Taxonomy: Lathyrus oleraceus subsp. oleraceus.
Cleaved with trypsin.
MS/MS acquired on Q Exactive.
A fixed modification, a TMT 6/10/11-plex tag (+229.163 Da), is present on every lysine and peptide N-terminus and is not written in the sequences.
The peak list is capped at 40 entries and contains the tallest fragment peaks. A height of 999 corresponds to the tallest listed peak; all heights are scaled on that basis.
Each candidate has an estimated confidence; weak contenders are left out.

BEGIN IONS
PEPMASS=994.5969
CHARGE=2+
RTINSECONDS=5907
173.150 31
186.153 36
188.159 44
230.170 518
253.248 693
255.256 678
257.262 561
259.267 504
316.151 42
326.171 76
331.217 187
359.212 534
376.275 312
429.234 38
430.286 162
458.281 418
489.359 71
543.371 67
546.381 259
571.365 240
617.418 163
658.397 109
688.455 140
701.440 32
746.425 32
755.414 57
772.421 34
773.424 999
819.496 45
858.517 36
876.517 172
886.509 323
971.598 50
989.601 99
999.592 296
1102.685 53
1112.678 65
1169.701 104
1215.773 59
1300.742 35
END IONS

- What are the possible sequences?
  EVLSDILLGMAAGLK
Confidence: very strong

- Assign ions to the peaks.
  b5+ at 773.424 | b1+ at 359.212 | cleaved tag at 230.170 | b2+ at 458.281 | b6+ at 886.509 | y1+ at 376.275 | b7+ at 999.592 | y3+ at 546.381 | b3+ at 571.365 | a1+ at 331.217 | y7+ at 876.517 | y4+ at 617.418 | a2+ at 430.286 | y5+ at 688.455 | b4+ at 658.397 | b9+ at 1169.701 | y8+ at 989.601 | y2+ at 489.359 | a3+ at 543.371 | b8+ at 1112.678 | y10+ at 1215.773 | b5-H2O+ at 755.414 | y9+ at 1102.685 | a7+ at 971.598 | y6+ at 819.496 | internal-LSD at 316.151 | internal-LSDI at 429.234 | a6+ at 858.517 | b10+ at 1300.742

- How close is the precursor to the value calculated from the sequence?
  Theory gives m/z 994.5969; the error is then 0.0 ppm.